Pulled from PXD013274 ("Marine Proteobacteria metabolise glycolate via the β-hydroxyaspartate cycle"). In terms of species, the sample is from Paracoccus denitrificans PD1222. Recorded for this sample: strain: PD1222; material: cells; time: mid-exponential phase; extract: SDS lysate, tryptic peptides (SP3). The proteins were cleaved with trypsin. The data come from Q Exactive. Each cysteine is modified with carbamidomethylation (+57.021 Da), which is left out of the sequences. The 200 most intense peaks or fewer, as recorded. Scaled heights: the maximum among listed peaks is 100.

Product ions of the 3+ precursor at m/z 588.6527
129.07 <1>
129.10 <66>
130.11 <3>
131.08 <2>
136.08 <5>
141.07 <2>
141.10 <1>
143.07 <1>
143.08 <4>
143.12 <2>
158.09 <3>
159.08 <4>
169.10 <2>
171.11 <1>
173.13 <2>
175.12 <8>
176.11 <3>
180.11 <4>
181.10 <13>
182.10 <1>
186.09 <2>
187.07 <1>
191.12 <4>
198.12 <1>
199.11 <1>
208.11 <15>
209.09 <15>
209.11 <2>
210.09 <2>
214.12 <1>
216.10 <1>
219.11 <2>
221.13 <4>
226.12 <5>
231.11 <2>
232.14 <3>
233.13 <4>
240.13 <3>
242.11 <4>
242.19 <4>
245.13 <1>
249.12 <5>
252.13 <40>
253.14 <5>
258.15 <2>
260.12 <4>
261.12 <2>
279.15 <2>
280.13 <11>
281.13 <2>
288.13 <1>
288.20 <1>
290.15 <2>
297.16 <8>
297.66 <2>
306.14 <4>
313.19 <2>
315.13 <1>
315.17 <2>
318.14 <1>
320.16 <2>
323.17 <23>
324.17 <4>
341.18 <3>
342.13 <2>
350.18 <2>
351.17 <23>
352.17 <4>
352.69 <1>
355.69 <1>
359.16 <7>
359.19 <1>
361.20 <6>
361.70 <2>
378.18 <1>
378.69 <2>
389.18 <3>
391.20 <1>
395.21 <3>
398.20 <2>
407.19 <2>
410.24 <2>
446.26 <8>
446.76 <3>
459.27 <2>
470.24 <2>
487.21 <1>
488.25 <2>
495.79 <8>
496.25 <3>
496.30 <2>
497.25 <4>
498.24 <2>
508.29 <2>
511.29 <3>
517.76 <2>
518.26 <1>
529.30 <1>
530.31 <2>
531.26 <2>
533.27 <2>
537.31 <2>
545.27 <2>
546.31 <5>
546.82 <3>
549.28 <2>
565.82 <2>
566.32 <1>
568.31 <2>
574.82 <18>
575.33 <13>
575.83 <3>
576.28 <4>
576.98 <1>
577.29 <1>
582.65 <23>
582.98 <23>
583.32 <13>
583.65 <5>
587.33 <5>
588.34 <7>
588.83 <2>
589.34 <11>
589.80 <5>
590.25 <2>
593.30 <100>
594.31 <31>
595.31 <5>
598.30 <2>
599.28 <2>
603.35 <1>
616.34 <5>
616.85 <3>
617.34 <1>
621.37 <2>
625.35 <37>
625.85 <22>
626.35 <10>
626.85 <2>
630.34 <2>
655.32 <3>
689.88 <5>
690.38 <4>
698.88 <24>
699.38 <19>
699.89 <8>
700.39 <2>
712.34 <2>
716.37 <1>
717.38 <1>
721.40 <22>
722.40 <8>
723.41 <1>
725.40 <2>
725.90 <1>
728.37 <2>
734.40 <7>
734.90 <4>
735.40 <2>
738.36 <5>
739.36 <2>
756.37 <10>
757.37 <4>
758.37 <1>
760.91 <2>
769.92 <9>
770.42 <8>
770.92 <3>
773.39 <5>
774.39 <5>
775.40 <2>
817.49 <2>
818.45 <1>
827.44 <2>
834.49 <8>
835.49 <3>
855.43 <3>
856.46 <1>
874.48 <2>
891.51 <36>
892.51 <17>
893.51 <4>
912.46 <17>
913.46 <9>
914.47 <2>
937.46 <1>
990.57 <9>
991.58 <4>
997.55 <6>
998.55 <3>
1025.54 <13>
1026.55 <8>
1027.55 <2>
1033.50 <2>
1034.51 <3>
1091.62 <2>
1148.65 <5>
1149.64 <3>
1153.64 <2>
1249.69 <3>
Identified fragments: 593.30: y5 | 625.35: y12++ | 891.51: y8 | 594.31: y5 isotope | 698.88: y13++ | 582.98: parent-H2O+++ isotope | 582.65: parent-H2O+++ | 351.17: b4-NH3 | 625.85: y12++ isotope | 721.40: y6 | 699.38: y13++ isotope | 574.82: y11++ | 912.46: b10-H2O | 892.51: y8 isotope | 209.09: b2-NH3 | 208.11: b2-H2O | 181.10: internal-PT-H2O | 1025.54: b11-H2O | 575.33: y11++ isotope | 583.32: parent-H2O+++ 2nd isotope | 280.13: b3-NH3 | 756.37: b8-H2O | 626.35: y12++ 2nd isotope | 769.92: y15++ | 913.46: b10-H2O isotope | 990.57: y9 | 495.79: y9++ | 834.49: y7 | 1026.55: b11-H2O isotope | 699.89: y13++ 2nd isotope | 770.42: y15++ isotope | 175.12: y1 | 722.40: y6 isotope | 297.16: b3 | 446.26: y8++ | 734.40: y14++ | 361.20: y6++ | 1148.65: y11 | 249.12: internal-FT | 616.34: y12-H2O++ | 583.65: parent-H2O+++ 3rd isotope | 136.08: immonium Y | 546.31: y10++ | 689.88: y13-H2O++ | 595.31: y5 2nd isotope | 226.12: b2 | 242.19: internal-LK | 991.58: y9 isotope | 757.37: b8-H2O isotope | 893.51: y8 2nd isotope | 221.13: internal-FT-CO | 191.12: internal-AF-CO | 734.90: y14++ isotope | 260.12: internal-TGT | 159.08: internal-TG | 242.11: internal-TGT-H2O | 143.08: internal-AA | 690.38: y13-H2O++ isotope | 306.14: internal-FTG | 576.28: y5-NH3 | 497.25: b5-H2O | 855.43: b9-H2O | 770.92: y15++ 2nd isotope | 575.83: y11++ 2nd isotope | 496.25: y4 | 546.82: y10++ isotope | 1149.64: y11 isotope | 446.76: y8++ isotope | 1249.69: y12 | 240.13: internal-PAA | 395.21: y3 | 655.32: b7-H2O | 616.85: y12-H2O++ isotope | 835.49: y7 isotope | 232.14: y2 | 158.09: y1-NH3 | 598.30: b6-H2O | 361.70: y6++ isotope | 290.15: internal-AAF | 498.24: b5-NH3 | 626.85: y12++ 3rd isotope | 1027.55: b11-H2O 2nd isotope | 219.11: internal-AF | 169.10: internal-PA | 279.15: b3-H2O | 496.30: y9++ isotope | 760.91: y15-H2O++ | 350.18: b4-H2O | 735.40: y14++ 2nd isotope | 407.19: internal-FTGT | 143.12: internal-GL-CO | 914.47: b10-H2O 2nd isotope | 1091.62: y10 | 874.48: y8-NH3 | 565.82: y11-H2O++ | 725.40: y14-H2O++ | 700.39: y13++ 3rd isotope | 258.15: internal-GTV | 488.25: internal-PAAFT | 315.17: internal-GTVG | 281.13: b3-NH3 isotope | 231.11: internal-FT-H2O | 599.28: b6-NH3 | 320.16: internal-AFT | 1153.64: b12-H2O | 131.08: internal-TG-CO | 210.09: b2-NH3 isotope | 209.11: b2-H2O isotope | 545.27: internal-PAAFTG | 141.07: internal-TG-H2O | 537.31: y10-H2O++ | 617.34: y12-H2O++ 2nd isotope | 391.20: internal-AAFT | 198.12: a2 | 725.90: y14-H2O++ isotope | 723.41: y6 2nd isotope | 171.11: internal-GL | 182.10: internal-PT-H2O isotope | 359.19: internal-TGTV | 199.11: internal-PT | 141.10: internal-PA-CO | 378.18: y3-NH3 | 818.45: y16++ | 288.13: internal-FTG-H2O | 758.37: b8-H2O 2nd isotope | 566.32: y11-H2O++ isotope | 352.69: y6-NH3++
Ranking:
#1 QPAAFTGTVGLKPTYGR (prob. 99%)
PTMs: none; Elemental formula: C80H126N22O23; Monoisotopic mass: 1762.9366 Da; Mass error: -0.2 ppm; Explained intensity: 74%; Bond coverage: 16 of 16; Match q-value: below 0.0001; Organism: Paracoccus denitrificans; Order not fixed by the main ion series: none